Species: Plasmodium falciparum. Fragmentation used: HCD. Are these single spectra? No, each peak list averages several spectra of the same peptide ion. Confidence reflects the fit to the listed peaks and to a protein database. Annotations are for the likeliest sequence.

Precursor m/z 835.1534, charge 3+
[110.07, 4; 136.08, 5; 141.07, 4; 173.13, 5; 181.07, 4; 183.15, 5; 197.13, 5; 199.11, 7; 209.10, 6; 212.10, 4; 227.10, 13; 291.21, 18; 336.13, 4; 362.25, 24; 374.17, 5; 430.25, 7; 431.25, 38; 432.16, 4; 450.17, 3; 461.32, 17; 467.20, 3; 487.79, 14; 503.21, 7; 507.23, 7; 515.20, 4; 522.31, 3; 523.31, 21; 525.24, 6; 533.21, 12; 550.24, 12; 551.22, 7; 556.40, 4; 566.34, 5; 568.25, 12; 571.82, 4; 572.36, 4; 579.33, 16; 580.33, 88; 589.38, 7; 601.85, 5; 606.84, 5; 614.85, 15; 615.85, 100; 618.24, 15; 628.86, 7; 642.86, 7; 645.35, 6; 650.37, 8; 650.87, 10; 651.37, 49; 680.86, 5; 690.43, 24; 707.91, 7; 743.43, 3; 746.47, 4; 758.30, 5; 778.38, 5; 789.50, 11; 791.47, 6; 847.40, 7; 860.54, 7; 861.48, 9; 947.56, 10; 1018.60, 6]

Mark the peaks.
y1+ at 291.21 | y2+ at 362.25 | y3+ at 461.32 | y4+ at 589.38 | y5+ at 690.43 | y6+ at 789.50 | y7+ at 860.54 | y8+ at 947.56 | y9+ at 1018.60 | b4+ at 746.47 | b5+ at 861.48 | b5++ at 431.25 | b6++ at 487.79 | b7++ at 523.31 | b8++ at 580.33 | b9++ at 615.85 | b10++ at 651.37 | b11++ at 707.91 | b12++ at 743.43 | b8-NH3++ at 571.82 | b9-H2O++ at 606.84 | b10-NH3++ at 642.86

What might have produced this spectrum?
(+144.10)-SK(+144.10)LEDIANAALAASAVTQVAK(+144.10)
Chance of being right: 0.99